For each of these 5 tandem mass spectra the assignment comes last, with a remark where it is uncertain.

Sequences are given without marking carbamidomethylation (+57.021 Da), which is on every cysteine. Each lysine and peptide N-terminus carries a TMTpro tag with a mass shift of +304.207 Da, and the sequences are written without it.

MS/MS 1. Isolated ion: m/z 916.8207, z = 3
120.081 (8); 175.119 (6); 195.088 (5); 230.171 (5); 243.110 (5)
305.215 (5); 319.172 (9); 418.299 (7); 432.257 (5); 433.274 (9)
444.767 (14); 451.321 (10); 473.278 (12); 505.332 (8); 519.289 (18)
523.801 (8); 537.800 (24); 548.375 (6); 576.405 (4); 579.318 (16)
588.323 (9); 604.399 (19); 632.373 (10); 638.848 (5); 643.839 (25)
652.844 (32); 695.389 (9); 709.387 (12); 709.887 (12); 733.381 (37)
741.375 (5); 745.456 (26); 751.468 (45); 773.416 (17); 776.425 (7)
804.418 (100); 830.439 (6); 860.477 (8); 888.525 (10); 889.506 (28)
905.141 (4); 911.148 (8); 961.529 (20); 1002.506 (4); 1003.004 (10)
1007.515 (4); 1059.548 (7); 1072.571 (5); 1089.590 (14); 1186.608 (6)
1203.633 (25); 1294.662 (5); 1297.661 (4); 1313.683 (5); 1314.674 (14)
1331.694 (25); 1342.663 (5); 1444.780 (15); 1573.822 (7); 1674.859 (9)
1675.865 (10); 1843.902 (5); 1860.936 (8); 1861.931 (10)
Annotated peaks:
b4 751.468
b9++ 652.844
y7 745.456
y12 1331.694
b9-H2O++ 643.839
y11 1203.633
b7++ 537.800
y9 961.529
b3 604.399
y5 519.289
b11++ 773.416
b8-H2O++ 579.318
y13 1444.780
b5++ 444.767
y12-NH3 1314.674
y10 1089.590
b6++ 473.278
b10++ iso1 709.887
b10++ 709.387
b5 888.525
y15 iso1 1675.865
y17 iso1 1861.931
y6 632.373
b8++ 588.323
y3 319.172
y15 1674.859
precursor-NH3+++ 911.148
b2 505.332
y8 860.477
F immonium 120.081
y17 1860.936
b1 418.299
y14 1573.822
y1 175.119
b12++ 830.439
y11-NH3 1186.608
y4 432.257
y10-NH3 1072.571
y17-NH3 1843.902
cleaved tag 305.215
internal HG 195.088
internal QN 243.110
y12-H2O 1313.683
b15++ 1002.506
a3 576.405
Peptide matches:
  LSVFHGETEIQNQTDLLSLSGR, 99%
Molecular formula: C113[13C]7H195N31[15N]2O40; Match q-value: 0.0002

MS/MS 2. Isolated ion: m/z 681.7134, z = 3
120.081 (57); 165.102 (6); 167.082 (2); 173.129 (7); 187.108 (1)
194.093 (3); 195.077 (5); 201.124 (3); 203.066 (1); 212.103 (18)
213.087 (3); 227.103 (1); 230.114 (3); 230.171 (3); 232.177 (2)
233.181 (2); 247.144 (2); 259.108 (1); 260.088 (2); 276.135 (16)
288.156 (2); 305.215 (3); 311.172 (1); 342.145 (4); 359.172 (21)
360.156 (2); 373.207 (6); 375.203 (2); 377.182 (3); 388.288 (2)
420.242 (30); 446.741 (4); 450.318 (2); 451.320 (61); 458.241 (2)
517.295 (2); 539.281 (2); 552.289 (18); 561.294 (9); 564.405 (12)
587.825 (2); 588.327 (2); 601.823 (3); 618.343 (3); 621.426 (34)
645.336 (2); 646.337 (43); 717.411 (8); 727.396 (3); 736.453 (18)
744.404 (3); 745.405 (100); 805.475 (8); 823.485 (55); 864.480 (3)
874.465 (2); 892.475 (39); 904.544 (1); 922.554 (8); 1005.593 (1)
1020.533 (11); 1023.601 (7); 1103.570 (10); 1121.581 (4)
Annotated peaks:
b4 745.405
y1 451.320
F immonium 120.081
y5 823.485
b3 646.337
b5 892.475
y3 621.426
b1 420.242
internal FQT-H2O 359.172
y4 736.453
internal QT-H2O 212.103
internal FQ 276.135
y2 564.405
b6 1020.533
b7-H2O 1103.570
a4 717.411
y6 922.554
y5-H2O 805.475
internal TV-CO 173.129
y7 1023.601
b7 1121.581
b4-H2O 727.396
a5 864.480
cleaved tag 305.215
internal FQT 377.182
internal QT 230.114
internal TV 201.124
a3 618.343
internal SDG 260.088
b2 517.295
b5-H2O 874.465
internal TVS 288.156
internal VF 247.144
internal VFQ 375.203
y6-H2O 904.544
internal SD 203.066
y7-H2O 1005.593
internal VS 187.108
internal PE 227.103
Peptide matches:
  DPEVFQTVSDGLK, 99%
Molecular formula: C79[13C]14H149N17[15N]4O29; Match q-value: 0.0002

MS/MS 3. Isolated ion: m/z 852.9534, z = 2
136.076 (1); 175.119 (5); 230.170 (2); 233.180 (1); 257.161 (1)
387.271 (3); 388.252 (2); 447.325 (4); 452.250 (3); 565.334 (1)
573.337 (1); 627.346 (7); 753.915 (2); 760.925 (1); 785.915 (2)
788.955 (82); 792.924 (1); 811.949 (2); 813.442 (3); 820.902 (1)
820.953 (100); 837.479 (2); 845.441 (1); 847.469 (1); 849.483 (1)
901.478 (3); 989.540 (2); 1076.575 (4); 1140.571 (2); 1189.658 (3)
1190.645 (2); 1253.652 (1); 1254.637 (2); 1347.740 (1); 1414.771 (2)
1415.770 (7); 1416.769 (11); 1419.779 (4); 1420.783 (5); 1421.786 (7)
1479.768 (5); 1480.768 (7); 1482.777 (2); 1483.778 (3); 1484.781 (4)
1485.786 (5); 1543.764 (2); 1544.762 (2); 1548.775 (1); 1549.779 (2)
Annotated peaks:
precursor-CH4SO++ 820.953
y1 175.119
y10-CH4SO 1076.575
y11-CH4SO 1189.658
b1 452.250
y3 387.271
y9-CH4SO 989.540
y10 1140.571
b9-CH4SO 1254.637
y7 849.483
Y immonium 136.076
b2 565.334
y11 1253.652
y5 573.337
y2-NH3 257.161
Peptide matches:
  M[Oxidation]ISGM[Oxidation]YLGEIVR, 90%
Molecular formula: C68[13C]7H126N16[15N]2O22S2; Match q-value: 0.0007

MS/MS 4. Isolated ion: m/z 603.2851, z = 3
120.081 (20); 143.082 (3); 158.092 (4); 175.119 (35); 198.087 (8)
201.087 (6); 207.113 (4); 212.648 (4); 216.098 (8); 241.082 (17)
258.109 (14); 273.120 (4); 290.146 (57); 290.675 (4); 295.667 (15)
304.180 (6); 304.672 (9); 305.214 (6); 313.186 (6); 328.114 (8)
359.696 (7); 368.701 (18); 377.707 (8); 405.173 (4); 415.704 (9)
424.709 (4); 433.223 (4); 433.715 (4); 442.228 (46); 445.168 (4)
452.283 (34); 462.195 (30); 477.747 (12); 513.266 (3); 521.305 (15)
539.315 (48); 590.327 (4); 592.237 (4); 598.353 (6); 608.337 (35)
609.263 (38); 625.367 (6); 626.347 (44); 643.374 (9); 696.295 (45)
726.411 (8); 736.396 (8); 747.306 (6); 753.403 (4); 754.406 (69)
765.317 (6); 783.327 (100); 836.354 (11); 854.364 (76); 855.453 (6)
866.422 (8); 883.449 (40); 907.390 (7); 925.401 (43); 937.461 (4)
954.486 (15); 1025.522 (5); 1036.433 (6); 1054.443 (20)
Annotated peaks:
y7 783.327
y8 854.364
b4 754.406
y2 290.146
b2 539.315
y6 696.295
b3 626.347
y9 925.401
b5 883.449
y5 609.263
y1 175.119
b3-H2O 608.337
b1 452.283
y4 462.195
F immonium 120.081
y10 1054.443
b2-H2O 521.305
b6 954.486
internal QE 258.109
y8-H2O 836.354
b4-H2O 736.396
internal SQ-H2O 198.087
internal SQ 216.098
b5-NH3 866.422
a4 726.411
y9-H2O 907.390
y10-H2O 1036.433
cleaved tag 305.214
a3 598.353
y7-H2O 765.317
internal EA 201.087
a5 855.453
b7 1025.522
y1-NH3 158.092
y3 405.173
b6-NH3 937.461
y2-NH3 273.120
y4-NH3 445.168
y5-NH3 592.237
internal AA 143.082
Peptide matches:
  FSSQEAASSFGDDR, 99%
Molecular formula: C70[13C]7H115N19[15N]2O29; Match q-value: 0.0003

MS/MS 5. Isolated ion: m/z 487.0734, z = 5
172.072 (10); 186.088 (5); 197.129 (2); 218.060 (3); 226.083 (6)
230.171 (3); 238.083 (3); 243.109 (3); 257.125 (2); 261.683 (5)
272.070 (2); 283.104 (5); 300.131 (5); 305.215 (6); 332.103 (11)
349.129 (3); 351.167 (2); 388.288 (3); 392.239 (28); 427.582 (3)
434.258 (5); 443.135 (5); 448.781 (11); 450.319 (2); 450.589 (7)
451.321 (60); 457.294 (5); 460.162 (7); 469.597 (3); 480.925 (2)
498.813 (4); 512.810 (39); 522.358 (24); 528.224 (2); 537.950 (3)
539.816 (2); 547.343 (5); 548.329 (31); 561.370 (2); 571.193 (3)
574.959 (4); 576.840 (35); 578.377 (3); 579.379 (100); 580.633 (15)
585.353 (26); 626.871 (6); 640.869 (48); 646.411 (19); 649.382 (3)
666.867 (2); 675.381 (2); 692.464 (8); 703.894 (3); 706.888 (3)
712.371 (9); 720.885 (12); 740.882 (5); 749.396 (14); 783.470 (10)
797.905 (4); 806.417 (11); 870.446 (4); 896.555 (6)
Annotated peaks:
y3 579.379
y1 451.321
b9++ 640.869
b6++ 512.810
b8++ 576.840
b7++ 548.329
b4++ 392.239
y2 522.358
b3 646.411
b11++ 749.396
b10++ 720.885
internal CGN 332.103
b5++ 448.781
b12++ 806.417
internal GN 172.072
b4 783.470
b10-NH3++ 712.371
y4 692.464
internal QCGN 460.162
cleaved tag 305.215
b5 896.555
b1 434.258
internal GQ 186.088
internal GNQ 300.131
b11-NH3++ 740.882
y2++ 261.683
b2 547.343
b13++ 870.446
b12-NH3++ 797.905
internal NQ 243.109
internal CG 218.060
internal QAG 257.125
b7-NH3++ 539.816
y3-H2O 561.370
Peptide matches:
  EIVHIQAGQCGNQIGAK, 50%
  EIVHLQAGQCGNQIGAK, 50%

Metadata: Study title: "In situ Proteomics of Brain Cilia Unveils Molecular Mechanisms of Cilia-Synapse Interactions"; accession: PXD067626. Species of origin: Mus musculus. Digested with trypsin. The spectra were recorded with HCD fragmentation.